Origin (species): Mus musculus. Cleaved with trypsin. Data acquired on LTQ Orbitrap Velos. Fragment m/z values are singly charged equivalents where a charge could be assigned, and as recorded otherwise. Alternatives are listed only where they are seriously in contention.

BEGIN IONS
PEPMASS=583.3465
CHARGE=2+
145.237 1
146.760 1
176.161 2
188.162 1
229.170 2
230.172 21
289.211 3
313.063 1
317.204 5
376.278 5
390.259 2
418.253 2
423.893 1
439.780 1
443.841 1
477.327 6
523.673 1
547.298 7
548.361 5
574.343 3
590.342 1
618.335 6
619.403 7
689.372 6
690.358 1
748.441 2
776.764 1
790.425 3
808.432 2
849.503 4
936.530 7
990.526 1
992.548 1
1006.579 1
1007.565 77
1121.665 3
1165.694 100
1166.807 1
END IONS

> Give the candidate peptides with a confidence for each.
(+229.16)-STEAATK(+229.16)
Estimated confidence: 0.99

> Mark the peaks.
y1	376.278
y2	477.327
y3	548.361
y4	619.403
y5	748.441
y6	849.503
b1	317.204
b2	418.253
b3	547.298
b4	618.335
b5	689.372
b6	790.425
a1	289.211
a2	390.259
a4	590.342
precursor-H2O++	574.343
precursor	1165.694
intact tag	230.172

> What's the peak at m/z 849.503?
That's y6 at m/z 849.503, in other words the last 6 residues (TEAATK), charge 1+.